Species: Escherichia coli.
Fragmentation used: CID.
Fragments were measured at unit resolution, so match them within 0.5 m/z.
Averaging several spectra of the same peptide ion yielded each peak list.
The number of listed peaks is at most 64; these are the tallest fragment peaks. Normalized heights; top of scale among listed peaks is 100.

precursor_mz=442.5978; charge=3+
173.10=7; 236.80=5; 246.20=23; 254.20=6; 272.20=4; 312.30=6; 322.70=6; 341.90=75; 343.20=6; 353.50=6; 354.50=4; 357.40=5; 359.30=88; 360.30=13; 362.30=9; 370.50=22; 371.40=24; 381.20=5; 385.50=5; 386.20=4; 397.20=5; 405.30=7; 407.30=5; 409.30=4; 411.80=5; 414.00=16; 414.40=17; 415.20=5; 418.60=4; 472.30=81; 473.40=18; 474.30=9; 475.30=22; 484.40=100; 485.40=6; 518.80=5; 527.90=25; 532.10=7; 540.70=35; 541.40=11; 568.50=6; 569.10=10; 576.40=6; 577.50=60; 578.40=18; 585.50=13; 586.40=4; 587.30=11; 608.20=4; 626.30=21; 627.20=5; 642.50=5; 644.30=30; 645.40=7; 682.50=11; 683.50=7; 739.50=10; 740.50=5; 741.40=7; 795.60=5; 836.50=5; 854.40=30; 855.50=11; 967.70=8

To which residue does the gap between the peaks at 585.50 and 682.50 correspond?
Gap: 97.00 | Match: proline (P) | Residue mass: 97.05

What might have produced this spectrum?
ATVSDLGPLLLAR
Certainty: high

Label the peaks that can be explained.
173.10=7 [b2]; 236.80=5 [y4++]; 246.20=23 [y2]; 254.20=6 [b3-H2O]; 272.20=4 [b3]; 312.30=6 [n/a]; 322.70=6 [b7++]; 341.90=75 [y6++]; 343.20=6 [n/a]; 353.50=6 [n/a]; 354.50=4 [n/a]; 357.40=5 [n/a]; 359.30=88 [y3]; 360.30=13 [y3 isotope]; 362.30=9 [n/a]; 370.50=22 [y7++]; 371.40=24 [b8++]; 381.20=5 [n/a]; 385.50=5 [n/a]; 386.20=4 [n/a]; 397.20=5 [n/a]; 405.30=7 [n/a]; 407.30=5 [n/a]; 409.30=4 [n/a]; 411.80=5 [n/a]; 414.00=16 [n/a]; 414.40=17 [n/a]; 415.20=5 [n/a]; 418.60=4 [n/a]; 472.30=81 [y4]; 473.40=18 [y4 isotope]; 474.30=9 [n/a]; 475.30=22 [b10-H2O++ or y9-H2O++]; 484.40=100 [y9++ or b10++]; 485.40=6 [n/a]; 518.80=5 [n/a]; 527.90=25 [y10++]; 532.10=7 [n/a]; 540.70=35 [b11++]; 541.40=11 [n/a]; 568.50=6 [n/a]; 569.10=10 [n/a]; 576.40=6 [b12++]; 577.50=60 [y11++]; 578.40=18 [n/a]; 585.50=13 [y5]; 586.40=4 [y5 isotope]; 587.30=11 [b6]; 608.20=4 [n/a]; 626.30=21 [b7-H2O]; 627.20=5 [b7-H2O isotope]; 642.50=5 [n/a]; 644.30=30 [b7]; 645.40=7 [b7 isotope]; 682.50=11 [y6]; 683.50=7 [n/a]; 739.50=10 [y7]; 740.50=5 [y7 isotope]; 741.40=7 [b8]; 795.60=5 [n/a]; 836.50=5 [b9-H2O]; 854.40=30 [b9]; 855.50=11 [b9 isotope]; 967.70=8 [y9 or b10]

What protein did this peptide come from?
Uncharacterized protein YjgR (yjgR, P39342), residues 110 to 122.